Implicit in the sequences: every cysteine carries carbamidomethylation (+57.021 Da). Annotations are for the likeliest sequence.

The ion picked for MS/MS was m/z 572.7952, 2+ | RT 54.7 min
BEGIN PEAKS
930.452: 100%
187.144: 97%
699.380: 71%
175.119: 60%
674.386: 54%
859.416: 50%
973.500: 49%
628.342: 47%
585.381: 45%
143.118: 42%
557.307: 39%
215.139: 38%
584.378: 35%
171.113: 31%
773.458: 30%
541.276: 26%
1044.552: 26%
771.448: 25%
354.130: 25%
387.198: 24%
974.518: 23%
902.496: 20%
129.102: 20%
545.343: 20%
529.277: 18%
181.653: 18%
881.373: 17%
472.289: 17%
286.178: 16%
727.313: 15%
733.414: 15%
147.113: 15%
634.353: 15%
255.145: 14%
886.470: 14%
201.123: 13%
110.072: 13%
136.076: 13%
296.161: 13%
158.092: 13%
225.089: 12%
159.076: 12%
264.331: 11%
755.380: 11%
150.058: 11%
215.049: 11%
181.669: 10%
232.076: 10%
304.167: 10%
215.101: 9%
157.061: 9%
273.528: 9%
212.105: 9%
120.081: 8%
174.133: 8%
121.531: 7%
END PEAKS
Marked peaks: 175.119: y1, 387.198: y3, 557.307: y5, 628.342: y6, 699.380: y7, 859.416: y8, 930.452: y9, 215.139: b2, 286.178: b3, 158.092: y1-NH3, 187.144: a2
Proposed sequence: TLACAAGLPDR
Match confidence: 0.99
PTMs: only the fixed ones
Molecular formula: C47H81N15O16S
Calculated mass: 1143.5706 Da
Share of listed intensity explained: 40%
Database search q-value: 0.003
From protein: Conserved protein (Rv1191, O05293)
Protein positions: 113-123
Organism: Mycobacterium tuberculosis
Residues the ladder does not order: T1-L2, G7-L8, P9-D10

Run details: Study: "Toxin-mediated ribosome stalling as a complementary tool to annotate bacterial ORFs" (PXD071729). The sample comes from Mycobacterium tuberculosis H37Rv. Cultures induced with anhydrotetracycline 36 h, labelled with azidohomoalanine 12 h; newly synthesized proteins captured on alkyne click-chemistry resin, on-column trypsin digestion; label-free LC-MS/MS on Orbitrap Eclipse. Digestion: trypsin. The peptides were measured on Orbitrap Eclipse.